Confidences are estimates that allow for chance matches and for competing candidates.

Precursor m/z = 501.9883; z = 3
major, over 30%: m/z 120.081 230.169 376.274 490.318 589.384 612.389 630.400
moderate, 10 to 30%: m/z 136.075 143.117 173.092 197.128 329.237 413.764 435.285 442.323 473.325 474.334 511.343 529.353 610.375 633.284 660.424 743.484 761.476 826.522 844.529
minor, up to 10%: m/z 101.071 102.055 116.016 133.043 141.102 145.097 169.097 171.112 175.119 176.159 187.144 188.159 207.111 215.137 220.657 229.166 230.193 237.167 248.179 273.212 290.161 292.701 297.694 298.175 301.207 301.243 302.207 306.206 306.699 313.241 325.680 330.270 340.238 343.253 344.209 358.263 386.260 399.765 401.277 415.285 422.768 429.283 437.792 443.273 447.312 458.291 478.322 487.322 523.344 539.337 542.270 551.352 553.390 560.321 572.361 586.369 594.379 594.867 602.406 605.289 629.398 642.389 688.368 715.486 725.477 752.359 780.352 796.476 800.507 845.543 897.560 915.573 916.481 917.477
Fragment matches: 376.27 = y1+; 490.32 = y2+; 589.38 = y3+; 660.42 = y4+; 761.48 = y5+; 329.24 = b1+; 442.32 = b2+; 529.35 = b3+; 630.40 = b4+; 743.48 = b5+; 844.53 = b6+; 915.57 = b7+; 358.26 = y1-H2O+; 572.36 = y3-NH3+; 511.34 = b3-H2O+; 612.39 = b4-H2O+; 725.48 = b5-H2O+; 826.52 = b6-H2O+; 897.56 = b7-H2O+; 301.24 = a1+; 602.41 = a4+; 715.49 = a5+; 143.12 = int AV-CO; 145.10 = int TA-CO; 171.11 = int AV; 173.09 = int TA; 187.14 = int TL-CO; 197.13 = int TL-H2O; 215.14 = int TL; 230.17 = intact tag
ID: (+229.16)-VLSTLTAVNK(+229.16)
Match confidence: 99%
Runners-up: none close
Formula: C62[13C]8H124N14[15N]2O19; Calculated mass: 1502.9438 Da; Mass error: -0.5 ppm; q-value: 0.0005; Protein match: Rho guanine nucleotide exchange factor 6 (ARHGEF6, Q5ZLR6); Protein positions: 99-108; Taxon: Gallus gallus; Observed mass: 1502.943 Da; Residues the ladder does not order: none

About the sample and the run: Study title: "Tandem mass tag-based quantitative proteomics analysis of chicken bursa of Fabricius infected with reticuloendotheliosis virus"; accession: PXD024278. Organism of origin: Gallus gallus. Conditions of this sample: strain: specific-pathogen-free chicken; material: bursa of Fabricius; fraction: 8. For digestion, trypsin was used. The fragmentation method was HCD, and the measurements were made on Q Exactive Plus.